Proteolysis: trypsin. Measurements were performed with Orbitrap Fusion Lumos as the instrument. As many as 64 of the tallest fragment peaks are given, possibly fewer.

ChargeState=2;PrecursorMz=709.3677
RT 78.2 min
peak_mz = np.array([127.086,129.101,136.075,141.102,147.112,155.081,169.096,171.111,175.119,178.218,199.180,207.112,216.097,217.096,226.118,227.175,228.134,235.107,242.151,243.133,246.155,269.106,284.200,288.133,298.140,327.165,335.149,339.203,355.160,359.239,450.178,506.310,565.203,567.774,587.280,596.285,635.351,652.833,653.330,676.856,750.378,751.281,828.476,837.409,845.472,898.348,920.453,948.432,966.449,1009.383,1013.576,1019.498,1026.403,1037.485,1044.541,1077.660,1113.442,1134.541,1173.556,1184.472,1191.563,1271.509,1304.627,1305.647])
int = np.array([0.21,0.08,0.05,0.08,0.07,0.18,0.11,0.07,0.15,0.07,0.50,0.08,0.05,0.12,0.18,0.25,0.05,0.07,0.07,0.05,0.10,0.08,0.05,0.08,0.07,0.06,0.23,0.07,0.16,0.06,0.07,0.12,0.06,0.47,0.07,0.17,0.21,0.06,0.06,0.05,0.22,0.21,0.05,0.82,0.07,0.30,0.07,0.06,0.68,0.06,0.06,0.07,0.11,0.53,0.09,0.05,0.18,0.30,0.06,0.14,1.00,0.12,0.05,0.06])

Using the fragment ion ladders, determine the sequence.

The precursor ion at m/z 709.3677 carries charge 2+, so its neutral mass is 1416.721 Da.

The y-ion series, read from the C-terminus, with a start of 19.018 (water plus a proton):
y1 175.119: +156.101 = R
y2 246.155: +71.036 = A
y3 359.239: +113.084 = L/I
y4 506.310: +147.071 = F
y5 635.351: +129.041 = E
y6 750.378: +115.027 = D
y7 837.409: +87.031 = S
y8 966.449: +129.040 = E
y9 1037.485: +71.036 = A
y10 1134.541: +97.056 = P
y11 1191.563: +57.022 = G
Spacing between the final y ion and MH+: 226.17 = tentatively L/I + L/I

The b ladder begins at 1.007 (a proton) and is read from the N-terminus:
b2 227.175: +226.168 = tentatively L/I + L/I
b3 284.200: +57.025 = G

Combined: [gap 226.168]GPAESDEFLAR. These steps give only the mass of each gap. L = Leu or Ile.

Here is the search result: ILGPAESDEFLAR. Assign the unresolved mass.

IL weighs 226.168, for the gap of 226.168.
Calculated mass 1416.725 Da; observed 1416.721 Da.

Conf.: 0.99
Peak annotations: 127.086 = int GP-CO, 141.102 = int PA-CO, 155.081 = int GP, 169.096 = int PA, 171.111 = int LG, 175.119 = y1, 199.180 = a2, 226.118 = int GPA, 227.175 = b2, 246.155 = y2, 284.200 = b3, 298.140 = int PAE, 339.203 = int LGPA, 355.160 = int GPAE, 359.239 = y3, 506.310 = y4, 567.774 = y10²⁺, 587.280 = y11-H2O²⁺, 596.285 = y11²⁺, 635.351 = y5, 652.833 = y12²⁺, 653.330 = y12²⁺ iso1, 750.378 = y6, 837.409 = y7, 948.432 = y8-H2O, 966.449 = y8, 1037.485 = y9, 1134.541 = y10, 1173.556 = y11-H2O, 1191.563 = y11